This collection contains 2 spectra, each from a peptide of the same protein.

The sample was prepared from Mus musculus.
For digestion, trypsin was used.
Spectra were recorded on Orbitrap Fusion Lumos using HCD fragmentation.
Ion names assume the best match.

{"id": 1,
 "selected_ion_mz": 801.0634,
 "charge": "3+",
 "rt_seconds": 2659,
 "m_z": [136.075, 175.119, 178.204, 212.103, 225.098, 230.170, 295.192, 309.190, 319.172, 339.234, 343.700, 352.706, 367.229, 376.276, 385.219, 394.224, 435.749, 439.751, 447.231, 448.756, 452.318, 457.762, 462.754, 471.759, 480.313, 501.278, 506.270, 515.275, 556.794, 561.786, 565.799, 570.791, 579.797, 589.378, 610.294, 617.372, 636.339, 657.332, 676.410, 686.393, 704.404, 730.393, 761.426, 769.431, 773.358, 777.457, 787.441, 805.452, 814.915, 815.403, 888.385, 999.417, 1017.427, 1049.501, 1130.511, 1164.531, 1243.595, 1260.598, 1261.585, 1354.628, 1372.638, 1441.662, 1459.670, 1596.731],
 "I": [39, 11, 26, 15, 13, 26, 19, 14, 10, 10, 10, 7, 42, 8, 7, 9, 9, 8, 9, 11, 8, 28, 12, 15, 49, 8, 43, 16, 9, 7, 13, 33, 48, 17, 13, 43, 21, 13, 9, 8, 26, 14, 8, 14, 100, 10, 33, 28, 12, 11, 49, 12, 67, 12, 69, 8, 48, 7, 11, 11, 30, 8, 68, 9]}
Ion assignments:
175.119  y1 +R
319.172  y3 +SG
447.231  y4 +Q
610.294  y5 +Y
773.358  y6 +Y
888.385  y7 +D
1017.427  y8 +E
1130.511  y9 +L
1243.595  y10 +L
1372.638  y11 +E
1459.670  y12 +S
1596.731  y13 +H
367.229  b1 +(tmt)-H
480.313  b2 +L
617.372  b3 +H
309.190  b3^2+
704.404  b4 +S
352.706  b4^2+
805.452  b5 +T
471.759  b6^2+ +H
515.275  b7^2+ +S
579.797  b8^2+ +E
636.339  b9^2+ +L
814.915  b12^2+ +LED
999.417  y8-H2O
1354.628  y11-H2O
1441.662  y12-H2O
686.393  b4-H2O
343.700  b4-H2O^2+
787.441  b5-H2O
394.224  b5-H2O^2+
462.754  b6-H2O^2+
506.270  b7-H2O^2+
570.791  b8-H2O^2+
339.234  a1
452.318  a2
589.378  a3
676.410  a4
777.457  a5
225.098  int(HS)
136.075  Y immonium
230.170  cleaved tag
Best match: (tmt)-HLHSTHSELLEDYYQSGR
Probability correct: 99%
Also possible: none

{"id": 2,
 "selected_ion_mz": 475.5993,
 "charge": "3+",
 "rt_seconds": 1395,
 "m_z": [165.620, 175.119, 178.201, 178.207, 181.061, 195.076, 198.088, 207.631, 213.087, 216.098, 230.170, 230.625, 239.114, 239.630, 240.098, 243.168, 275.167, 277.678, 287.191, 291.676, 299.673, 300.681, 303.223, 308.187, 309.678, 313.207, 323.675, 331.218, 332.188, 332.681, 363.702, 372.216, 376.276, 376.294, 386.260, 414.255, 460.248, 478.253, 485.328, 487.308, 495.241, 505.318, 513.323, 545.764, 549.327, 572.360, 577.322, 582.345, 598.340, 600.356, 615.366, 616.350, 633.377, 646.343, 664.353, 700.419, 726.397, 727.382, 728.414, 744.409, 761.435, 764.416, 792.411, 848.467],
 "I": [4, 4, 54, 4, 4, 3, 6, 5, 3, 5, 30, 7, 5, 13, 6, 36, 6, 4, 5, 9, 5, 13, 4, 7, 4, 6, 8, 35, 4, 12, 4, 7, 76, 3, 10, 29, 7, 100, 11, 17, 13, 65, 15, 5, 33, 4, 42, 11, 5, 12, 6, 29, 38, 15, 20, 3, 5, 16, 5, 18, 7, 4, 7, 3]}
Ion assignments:
376.276  y1 +K(tmt)
505.318  y2 +E
633.377  y3 +Q
761.435  y4 +Q
848.467  y5 +S
331.218  b1 +(tmt)-T
478.253  b2 +M(ox)
577.322  b3 +V
664.353  b4 +S
792.411  b5 +Q
487.308  y2-H2O
615.366  y3-H2O
616.350  y3-NH3
308.187  y3-H2O^2+
744.409  y4-NH3
372.216  y4-H2O^2+
414.255  b2-CH4SO
513.323  b3-CH4SO
600.356  b4-CH4SO
646.343  b4-H2O
728.414  b5-CH4SO
303.223  a1
549.327  a3
764.416  a5
198.088  int(SQ-H2O)
216.098  int(SQ)
230.170  cleaved tag
Best match: (tmt)-TM(ox)VSQQEK(tmt)
Probability correct: 99%
Also possible: none

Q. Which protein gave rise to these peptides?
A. ATP-binding cassette sub-family D member 3 (Abcd3, P55096).

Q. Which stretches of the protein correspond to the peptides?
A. HLHSTHSELLEDYYQSGR (345-362), TMVSQQEK (409-416).

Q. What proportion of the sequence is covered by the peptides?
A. Residues covered: 26; residues in the protein: 659; coverage: 4%.